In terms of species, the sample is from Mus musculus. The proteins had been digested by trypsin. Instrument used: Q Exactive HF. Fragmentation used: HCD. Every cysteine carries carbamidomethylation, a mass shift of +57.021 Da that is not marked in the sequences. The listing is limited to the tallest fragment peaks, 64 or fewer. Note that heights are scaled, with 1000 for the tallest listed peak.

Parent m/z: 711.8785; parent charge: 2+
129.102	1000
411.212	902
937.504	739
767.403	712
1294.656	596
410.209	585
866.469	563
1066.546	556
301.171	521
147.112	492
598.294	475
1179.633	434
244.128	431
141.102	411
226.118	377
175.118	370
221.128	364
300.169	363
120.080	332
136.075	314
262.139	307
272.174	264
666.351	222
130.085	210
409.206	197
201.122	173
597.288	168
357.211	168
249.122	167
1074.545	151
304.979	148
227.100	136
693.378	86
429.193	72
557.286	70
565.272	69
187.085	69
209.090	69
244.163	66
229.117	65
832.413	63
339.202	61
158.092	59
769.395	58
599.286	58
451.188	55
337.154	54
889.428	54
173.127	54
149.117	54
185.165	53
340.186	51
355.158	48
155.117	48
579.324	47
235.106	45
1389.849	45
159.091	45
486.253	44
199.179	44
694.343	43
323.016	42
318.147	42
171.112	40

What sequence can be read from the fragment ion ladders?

The precursor m/z of 711.8785 at charge 2+ translates to a neutral mass of 1421.742 Da.

Start at 19.018 (water plus a proton) and follow the y series from the C-terminus:
y1 175.118: +156.100 = R
y 579.324: +404.206 = a gap, not read here
y 666.351: +87.027 = S
y 767.403: +101.052 = T
y 866.469: +99.066 = V
y 937.504: +71.035 = A
y 1066.546: +129.042 = E
y 1179.633: +113.087 = L/I
y 1294.656: +115.023 = D
Going from the last y ion to the whole peptide (MH+): 128.09 = K

With a proton (1.007) as the starting point, the b ladder from the N-terminus reads:
b2 244.128: +243.121 = a gap that may be D + K, or G + W, or R + S (this step gives no order)
b3 357.211: +113.083 = L/I
b4 486.253: +129.042 = E
b5 557.286: +71.033 = A

Sequence with mass gaps: KDLEAVTS<gap 404.206>R. L stands for leucine or isoleucine, which have the same mass.

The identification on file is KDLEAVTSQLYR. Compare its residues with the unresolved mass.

QLY weighs 404.206, for the gap of 404.206.
Peptide mass: 1421.751 Da (calculated).

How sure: 0.99
Ions assigned: 175.118 [y1 +R] | 579.324 [y4 +QLY] | 666.351 [y5 +S] | 767.403 [y6 +T] | 866.469 [y7 +V] | 937.504 [y8 +A] | 1066.546 [y9 +E] | 1179.633 [y10 +L] | 1294.656 [y11 +D] | 244.128 [b2 +KD] | 357.211 [b3 +L] | 486.253 [b4 +E] | 557.286 [b5 +A] | 158.092 [y1-NH3] | 226.118 [b2-H2O] | 227.100 [b2-NH3] | 339.202 [b3-H2O] | 340.186 [b3-NH3] | 171.112 [int(AV)] | 173.127 [int(VT-CO)] | 201.122 [int(VT)] | 229.117 [int(DL)] | 429.193 [int(DLEA)] | 136.075 [immonium Y]